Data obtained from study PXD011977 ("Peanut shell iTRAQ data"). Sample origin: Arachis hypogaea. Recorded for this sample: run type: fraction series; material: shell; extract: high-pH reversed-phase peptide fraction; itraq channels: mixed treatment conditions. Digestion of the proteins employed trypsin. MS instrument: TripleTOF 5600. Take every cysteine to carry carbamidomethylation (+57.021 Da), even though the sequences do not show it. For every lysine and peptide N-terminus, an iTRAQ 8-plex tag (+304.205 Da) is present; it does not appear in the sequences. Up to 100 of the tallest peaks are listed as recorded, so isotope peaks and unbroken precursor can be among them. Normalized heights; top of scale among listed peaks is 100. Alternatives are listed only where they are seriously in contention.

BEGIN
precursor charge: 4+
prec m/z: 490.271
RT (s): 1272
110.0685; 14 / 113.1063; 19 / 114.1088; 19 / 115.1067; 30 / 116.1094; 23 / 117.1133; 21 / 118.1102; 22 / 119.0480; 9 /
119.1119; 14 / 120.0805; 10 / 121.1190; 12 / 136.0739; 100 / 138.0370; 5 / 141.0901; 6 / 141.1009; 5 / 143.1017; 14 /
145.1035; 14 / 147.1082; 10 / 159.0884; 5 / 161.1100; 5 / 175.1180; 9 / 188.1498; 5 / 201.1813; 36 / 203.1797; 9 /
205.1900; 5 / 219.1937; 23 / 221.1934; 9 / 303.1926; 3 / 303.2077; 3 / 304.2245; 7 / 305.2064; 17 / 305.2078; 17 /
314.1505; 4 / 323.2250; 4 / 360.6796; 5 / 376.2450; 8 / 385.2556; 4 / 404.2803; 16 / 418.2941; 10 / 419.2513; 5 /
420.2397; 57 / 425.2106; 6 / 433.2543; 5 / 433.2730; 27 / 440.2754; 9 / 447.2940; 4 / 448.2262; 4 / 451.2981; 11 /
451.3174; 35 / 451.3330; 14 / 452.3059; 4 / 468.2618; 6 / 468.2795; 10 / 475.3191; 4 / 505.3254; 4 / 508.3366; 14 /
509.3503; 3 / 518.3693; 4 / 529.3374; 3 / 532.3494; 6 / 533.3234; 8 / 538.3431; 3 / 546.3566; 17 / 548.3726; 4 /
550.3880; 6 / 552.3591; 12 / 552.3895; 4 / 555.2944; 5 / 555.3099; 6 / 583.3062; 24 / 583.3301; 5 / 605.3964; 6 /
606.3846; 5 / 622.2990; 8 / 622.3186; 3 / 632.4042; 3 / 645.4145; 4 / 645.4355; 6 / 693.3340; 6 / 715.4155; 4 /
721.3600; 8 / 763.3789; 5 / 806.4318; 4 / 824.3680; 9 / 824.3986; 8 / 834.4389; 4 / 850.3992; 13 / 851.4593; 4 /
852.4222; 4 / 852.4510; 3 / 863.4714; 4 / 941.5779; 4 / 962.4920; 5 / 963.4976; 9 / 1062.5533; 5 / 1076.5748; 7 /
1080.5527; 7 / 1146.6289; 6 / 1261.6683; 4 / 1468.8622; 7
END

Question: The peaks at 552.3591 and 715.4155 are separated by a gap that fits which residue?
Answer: For a gap of 163.0564, the match is tyrosine (Y), with residue mass 163.0633.

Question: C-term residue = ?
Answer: K, that is, lysine.

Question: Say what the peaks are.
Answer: 113.1063 is tag reporter | 114.1088 is tag reporter | 115.1067 is tag reporter | 116.1094 is tag reporter | 117.1133 is tag reporter | 118.1102 is tag reporter | 119.1119 is tag reporter | 121.1190 is tag reporter | 136.0739 is imm Y | 420.2397 is b1 | 451.3174 is y1 | 552.3591 is y2 | 555.3099 is a2 | 583.3062 is b2 | 715.4155 is y3 | 763.3789 is b4-H2O | 834.4389 is b5-H2O | 852.4510 is b5 | 1062.5533 is b7-H2O | 1080.5527 is b7 | 1261.6683 is y8-NH3

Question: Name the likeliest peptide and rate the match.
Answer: DYPTAIDYYTK, probability 99%

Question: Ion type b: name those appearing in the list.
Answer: b1, b2, b5 and b7.

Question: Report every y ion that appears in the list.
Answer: y1, y2 and y3.

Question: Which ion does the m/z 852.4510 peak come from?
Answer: That peak, m/z 852.4510, is b5: the first 5 residues (DYPTA), charge 1+.